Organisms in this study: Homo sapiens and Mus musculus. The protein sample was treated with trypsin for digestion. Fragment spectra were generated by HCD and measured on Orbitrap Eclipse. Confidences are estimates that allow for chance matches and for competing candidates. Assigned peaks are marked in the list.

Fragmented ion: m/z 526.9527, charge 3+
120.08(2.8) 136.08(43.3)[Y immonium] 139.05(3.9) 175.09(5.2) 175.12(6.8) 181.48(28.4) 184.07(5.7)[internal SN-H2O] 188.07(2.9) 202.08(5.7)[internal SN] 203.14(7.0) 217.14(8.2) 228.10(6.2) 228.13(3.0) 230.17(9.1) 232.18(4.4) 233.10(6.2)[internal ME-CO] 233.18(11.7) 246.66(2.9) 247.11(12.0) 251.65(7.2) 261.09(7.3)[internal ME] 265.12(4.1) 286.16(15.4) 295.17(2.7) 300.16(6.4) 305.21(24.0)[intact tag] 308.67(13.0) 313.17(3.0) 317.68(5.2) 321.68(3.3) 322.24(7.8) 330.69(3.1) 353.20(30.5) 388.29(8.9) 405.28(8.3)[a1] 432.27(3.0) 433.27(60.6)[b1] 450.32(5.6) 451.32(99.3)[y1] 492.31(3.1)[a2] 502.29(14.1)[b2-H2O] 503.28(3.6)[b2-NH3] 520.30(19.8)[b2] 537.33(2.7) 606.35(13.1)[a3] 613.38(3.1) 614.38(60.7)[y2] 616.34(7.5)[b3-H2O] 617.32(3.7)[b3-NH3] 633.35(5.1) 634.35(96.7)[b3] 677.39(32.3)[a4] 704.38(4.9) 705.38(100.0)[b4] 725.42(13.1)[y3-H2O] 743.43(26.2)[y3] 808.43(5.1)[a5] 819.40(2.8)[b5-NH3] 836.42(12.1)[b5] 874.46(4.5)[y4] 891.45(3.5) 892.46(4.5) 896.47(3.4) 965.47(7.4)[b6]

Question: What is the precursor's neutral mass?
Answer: 1577.836 Da [(m/z − 1.00728) × 3].

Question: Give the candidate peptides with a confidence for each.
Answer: [TMTpro]-QSNAMEYK[TMTpro]
P(correct): 99%

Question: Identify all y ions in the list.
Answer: y1, y2, y3 and y4.

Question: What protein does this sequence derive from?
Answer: Calnexin (Canx, P35564, Mus musculus), residues 509 to 516.